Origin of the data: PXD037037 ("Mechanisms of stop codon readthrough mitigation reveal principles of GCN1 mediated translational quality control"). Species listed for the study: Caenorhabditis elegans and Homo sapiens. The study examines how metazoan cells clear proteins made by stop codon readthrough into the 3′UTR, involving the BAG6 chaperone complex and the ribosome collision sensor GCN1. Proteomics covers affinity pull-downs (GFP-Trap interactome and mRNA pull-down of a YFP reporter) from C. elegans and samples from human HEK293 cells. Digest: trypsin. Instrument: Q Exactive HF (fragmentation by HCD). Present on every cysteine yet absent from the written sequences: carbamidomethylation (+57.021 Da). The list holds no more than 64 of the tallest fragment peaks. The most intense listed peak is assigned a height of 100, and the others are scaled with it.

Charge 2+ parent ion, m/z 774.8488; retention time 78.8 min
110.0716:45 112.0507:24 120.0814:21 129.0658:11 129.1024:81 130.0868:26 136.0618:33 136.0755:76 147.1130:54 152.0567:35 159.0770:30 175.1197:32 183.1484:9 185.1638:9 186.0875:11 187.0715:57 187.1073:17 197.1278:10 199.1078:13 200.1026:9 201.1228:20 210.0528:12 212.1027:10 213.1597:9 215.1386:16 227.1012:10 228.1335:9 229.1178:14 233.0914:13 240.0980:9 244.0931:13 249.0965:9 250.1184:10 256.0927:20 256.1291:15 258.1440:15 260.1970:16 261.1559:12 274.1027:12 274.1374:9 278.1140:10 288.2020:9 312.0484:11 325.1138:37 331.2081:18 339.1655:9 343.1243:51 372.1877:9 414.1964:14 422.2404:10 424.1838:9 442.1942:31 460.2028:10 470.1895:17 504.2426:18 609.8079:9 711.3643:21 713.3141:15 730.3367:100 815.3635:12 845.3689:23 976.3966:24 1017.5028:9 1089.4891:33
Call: DASSVLMDPENENK 0.99
Formula: C62H101N17O27S; Error: +3.7 ppm; Backbone bonds with an ion: 9 of 13; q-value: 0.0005; Source protein: Wsv008 (CELE_K03H1.12, Q9XVX7); Species: Caenorhabditis elegans
Peak annotations:
- y1, 147.1130
- y2, 261.1559
- y4, 504.2426
- y6, 730.3367
- y7, 845.3689
- y8, 976.3966
- y9, 1089.4891
- b2, 187.0715
- b3, 274.1027
- b5, 460.2028
- y1-18, 129.1024
- y1-17, 130.0868
- y3-18, 372.1877
- y6-17, 713.3141
- b3-18, 256.0927
- b4-18, 343.1243
- b5-18, 442.1942
- a2, 159.0770
- int(SSV-18), 256.1291
- int(SSV), 274.1374
- int(PENE), 470.1895